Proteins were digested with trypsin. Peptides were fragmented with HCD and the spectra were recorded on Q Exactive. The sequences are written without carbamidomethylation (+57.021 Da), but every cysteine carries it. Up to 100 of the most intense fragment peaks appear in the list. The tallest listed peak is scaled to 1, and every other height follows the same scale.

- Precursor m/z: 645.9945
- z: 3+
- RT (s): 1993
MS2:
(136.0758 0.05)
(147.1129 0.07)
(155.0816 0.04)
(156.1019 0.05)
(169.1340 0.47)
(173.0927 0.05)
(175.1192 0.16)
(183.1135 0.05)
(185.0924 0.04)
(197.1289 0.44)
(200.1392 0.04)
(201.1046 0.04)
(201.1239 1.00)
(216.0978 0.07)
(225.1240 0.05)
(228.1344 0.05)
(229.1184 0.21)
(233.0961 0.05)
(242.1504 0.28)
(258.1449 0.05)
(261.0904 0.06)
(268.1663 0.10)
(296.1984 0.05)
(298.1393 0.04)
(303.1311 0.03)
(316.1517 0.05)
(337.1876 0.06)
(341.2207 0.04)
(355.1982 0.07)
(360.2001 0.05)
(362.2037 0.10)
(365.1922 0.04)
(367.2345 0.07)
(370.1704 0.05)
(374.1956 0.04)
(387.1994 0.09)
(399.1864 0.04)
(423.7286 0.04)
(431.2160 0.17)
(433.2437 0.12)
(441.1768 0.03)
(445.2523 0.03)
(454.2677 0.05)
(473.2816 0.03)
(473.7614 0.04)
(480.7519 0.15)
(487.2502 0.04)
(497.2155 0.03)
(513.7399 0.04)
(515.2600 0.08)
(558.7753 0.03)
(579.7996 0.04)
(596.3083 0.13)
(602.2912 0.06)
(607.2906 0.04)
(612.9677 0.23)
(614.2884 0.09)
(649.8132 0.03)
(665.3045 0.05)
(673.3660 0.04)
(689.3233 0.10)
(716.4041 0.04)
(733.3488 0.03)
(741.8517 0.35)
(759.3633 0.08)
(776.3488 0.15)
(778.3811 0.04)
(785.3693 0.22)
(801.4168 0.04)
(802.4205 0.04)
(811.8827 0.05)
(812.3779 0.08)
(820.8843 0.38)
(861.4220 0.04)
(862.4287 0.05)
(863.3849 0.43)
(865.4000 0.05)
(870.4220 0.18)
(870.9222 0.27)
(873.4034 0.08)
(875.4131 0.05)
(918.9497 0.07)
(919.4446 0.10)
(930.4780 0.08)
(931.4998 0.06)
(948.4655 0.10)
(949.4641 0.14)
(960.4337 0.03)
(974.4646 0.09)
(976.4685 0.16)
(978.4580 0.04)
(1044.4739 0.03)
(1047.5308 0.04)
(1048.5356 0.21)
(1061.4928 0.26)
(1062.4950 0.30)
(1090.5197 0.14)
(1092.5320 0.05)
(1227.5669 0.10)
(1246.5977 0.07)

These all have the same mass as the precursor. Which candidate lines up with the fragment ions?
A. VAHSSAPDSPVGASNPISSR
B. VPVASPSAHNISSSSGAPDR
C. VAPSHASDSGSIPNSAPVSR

Option B. How many b and y ions match? 5 for A, 23 for B and 4 for C.

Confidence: very high, 99%
Ions assigned:
  169.1340 a2
  175.1192 y1
  183.1135 internal IS-H2O
  185.0924 internal SP
  197.1289 b2
  200.1392 internal NI-CO
  201.1239 internal IS
  216.0978 internal SGA
  228.1344 internal NI
  258.1449 internal VAS
  268.1663 internal PVA
  296.1984 b3
  303.1311 internal SSGA
  355.1982 internal PVAS
  365.1922 internal HNI
  367.2345 b4
  370.1704 y3-NH3
  387.1994 y3
  423.7286 b9^2+
  454.2677 b5
  480.7519 b10^2+
  515.2600 y5
  602.2912 y6
  612.9677 y19^3+
  614.2884 y12^2+
  649.8132 y13^2+
  689.3233 y7
  741.8517 y15^2+
  776.3488 y8
  785.3693 y16^2+
  811.8827 y17-H2O^2+
  812.3779 y17-NH3^2+
  820.8843 y17^2+
  861.4220 y18-H2O^2+
  863.3849 y9
  870.4220 y18^2+
  870.9222 y18^2+ isotope
  918.9497 y19^2+
  919.4446 y19^2+ isotope
  976.4685 y10
  1090.5197 y11
  1227.5669 y12
Probably mixed in: DISTNYYASQK, charge 2, m/z 645.31; its peaks: y1 147.1129, b2 229.1184, b3 316.1517, y3 362.2037, y4 433.2437, y5 596.3083, y8 974.4646, y9 1061.4928